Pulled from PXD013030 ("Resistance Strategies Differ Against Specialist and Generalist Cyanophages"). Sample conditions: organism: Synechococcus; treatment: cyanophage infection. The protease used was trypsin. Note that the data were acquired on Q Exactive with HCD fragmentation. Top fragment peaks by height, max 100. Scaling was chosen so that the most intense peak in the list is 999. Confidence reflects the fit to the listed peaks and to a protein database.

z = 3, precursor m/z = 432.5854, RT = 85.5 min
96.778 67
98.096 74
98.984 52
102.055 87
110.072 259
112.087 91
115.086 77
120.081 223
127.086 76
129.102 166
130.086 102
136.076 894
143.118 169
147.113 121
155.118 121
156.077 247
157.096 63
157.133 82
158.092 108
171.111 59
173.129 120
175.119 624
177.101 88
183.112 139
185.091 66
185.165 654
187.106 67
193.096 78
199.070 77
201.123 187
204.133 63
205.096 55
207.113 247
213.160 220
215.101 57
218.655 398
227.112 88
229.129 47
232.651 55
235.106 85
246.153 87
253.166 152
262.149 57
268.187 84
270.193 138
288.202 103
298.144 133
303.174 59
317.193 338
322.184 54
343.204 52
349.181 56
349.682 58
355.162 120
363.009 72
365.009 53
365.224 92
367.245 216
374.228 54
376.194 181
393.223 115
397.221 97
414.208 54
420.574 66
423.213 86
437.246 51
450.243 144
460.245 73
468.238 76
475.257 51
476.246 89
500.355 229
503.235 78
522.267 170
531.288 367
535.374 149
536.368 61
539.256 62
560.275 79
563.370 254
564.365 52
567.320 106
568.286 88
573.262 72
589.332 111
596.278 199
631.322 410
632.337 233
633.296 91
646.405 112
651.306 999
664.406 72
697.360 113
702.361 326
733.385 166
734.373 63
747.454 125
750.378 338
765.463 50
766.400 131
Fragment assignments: 112.087 -> Imm-R-NH3, 127.086 -> b2-NH3++, 158.092 -> y1-NH3, 175.119 -> y1, 229.129 -> y2-NH3, 232.651 -> b4++, 246.153 -> y2, 253.166 -> b2-NH3, 270.193 -> b2, 317.193 -> y3, 367.245 -> b3, 374.228 -> b7-H2O++, 414.208 -> y4-H2O, 531.288 -> y5, 535.374 -> a5, 563.370 -> b5, 632.337 -> y6, 646.405 -> b6-H2O, 664.406 -> b6, 733.385 -> y7, 747.454 -> b7-H2O, 765.463 -> b7
Peptide matches:
  LRPPVTTVDAAR (prob. 0.99)
Formula: C56H98N18O17 | Calculated mass: 1294.7357 Da | Mass error: -1.1 ppm | Matched intensity: 24% | Bonds covered: 9 of 11 | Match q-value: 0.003 | Order taken from the database: L1-R2, V8-D9